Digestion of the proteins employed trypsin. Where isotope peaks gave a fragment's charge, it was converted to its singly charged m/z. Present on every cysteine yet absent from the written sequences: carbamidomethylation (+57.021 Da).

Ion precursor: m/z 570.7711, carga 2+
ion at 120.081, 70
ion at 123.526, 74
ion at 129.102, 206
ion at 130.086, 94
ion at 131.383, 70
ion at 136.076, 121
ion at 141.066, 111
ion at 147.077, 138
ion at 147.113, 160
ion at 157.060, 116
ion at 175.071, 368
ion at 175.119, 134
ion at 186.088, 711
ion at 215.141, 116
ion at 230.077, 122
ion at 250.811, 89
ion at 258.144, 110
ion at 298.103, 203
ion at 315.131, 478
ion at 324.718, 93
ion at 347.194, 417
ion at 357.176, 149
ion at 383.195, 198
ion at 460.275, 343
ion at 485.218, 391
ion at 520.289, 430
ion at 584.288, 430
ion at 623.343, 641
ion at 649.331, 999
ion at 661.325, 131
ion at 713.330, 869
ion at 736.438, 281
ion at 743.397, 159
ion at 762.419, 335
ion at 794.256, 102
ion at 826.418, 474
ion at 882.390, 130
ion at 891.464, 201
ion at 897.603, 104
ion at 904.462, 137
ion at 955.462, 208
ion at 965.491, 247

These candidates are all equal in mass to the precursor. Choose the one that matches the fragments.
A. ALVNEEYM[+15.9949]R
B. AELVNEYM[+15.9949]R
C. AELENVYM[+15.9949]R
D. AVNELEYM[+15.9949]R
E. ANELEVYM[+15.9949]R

ANELEVYM[+15.9949]R, listed as E. b and y ions with a match: 2 for A, 2 for B, 3 for C, 2 for D and 8 for E.

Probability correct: 0.99
Peak identities: 136.076 Y immonium, 175.119 y(1), 186.088 b(2), 298.103 b(3)-NH3, 315.131 b(3), 357.176 internal NEL, 485.218 y(3), 520.289 y(4)-CH4SO, 584.288 y(4), 649.331 y(5)-CH4SO, 713.330 y(5), 762.419 y(6)-CH4SO, 826.418 y(6), 891.464 y(7)-CH4SO, 955.462 y(7)